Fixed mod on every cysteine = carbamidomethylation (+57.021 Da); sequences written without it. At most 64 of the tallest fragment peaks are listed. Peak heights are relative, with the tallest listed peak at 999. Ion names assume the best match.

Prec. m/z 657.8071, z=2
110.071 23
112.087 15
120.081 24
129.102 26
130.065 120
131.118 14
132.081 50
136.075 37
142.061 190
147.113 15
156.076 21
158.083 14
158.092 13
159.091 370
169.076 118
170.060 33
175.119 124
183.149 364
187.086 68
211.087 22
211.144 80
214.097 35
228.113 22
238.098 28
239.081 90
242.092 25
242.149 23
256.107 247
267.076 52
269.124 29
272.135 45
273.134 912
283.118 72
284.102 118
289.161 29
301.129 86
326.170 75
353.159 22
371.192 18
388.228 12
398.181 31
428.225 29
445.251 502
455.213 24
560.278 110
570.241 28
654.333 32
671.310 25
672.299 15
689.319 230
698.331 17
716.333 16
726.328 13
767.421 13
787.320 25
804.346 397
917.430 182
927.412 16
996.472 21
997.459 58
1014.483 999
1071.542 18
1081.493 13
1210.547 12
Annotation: [(175.119, "y1+ +R"), (289.161, "y2+ +N"), (388.228, "y3+ +V"), (445.251, "y4+ +G"), (560.278, "y5+ +D"), (689.319, "y6+ +E"), (804.346, "y7+ +D"), (917.430, "y8+ +I"), (1014.483, "y9+ +P"), (301.129, "b2+ +NW"), (398.181, "b3+ +P"), (158.092, "y1-NH3+"), (272.135, "y2-NH3+"), (428.225, "y4-NH3+"), (671.310, "y6-H2O+"), (672.299, "y6-NH3+"), (787.320, "y7-NH3+"), (996.472, "y9-H2O+"), (997.459, "y9-NH3+"), (283.118, "b2-H2O+"), (284.102, "b2-NH3+"), (273.134, "a2+"), (183.149, "int(PI-CO)"), (211.144, "int(PI)"), (326.170, "int(PID)"), (455.213, "int(PIDE)"), (570.241, "int(PIDED)"), (112.087, "Imm-R-NH3"), (159.091, "Imm-W")]
Peptide: NWPIDEDGVNR (99%)
PTMs: none | Chemical formula: C56H83N17O20 | Monoisotopic mass: 1313.6000 Da | Precursor mass error: -0.3 ppm | Matched intensity: 77% | Taxon: Spodoptera frugiperda | Stretches of unproven order: N1-W2

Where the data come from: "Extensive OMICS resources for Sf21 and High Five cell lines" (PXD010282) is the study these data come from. The study's record names Spodoptera frugiperda and Trichoplusia ni. Sample conditions: strain: Sf21; material: cells; extract: tryptic peptides, high pH reversed-phase prefractionated; method: MaxQuant Andromeda peak list, HCD FTMS. The digest was prepared with trypsin. Fragments with a clear isotope pattern were recalculated as singly charged ions.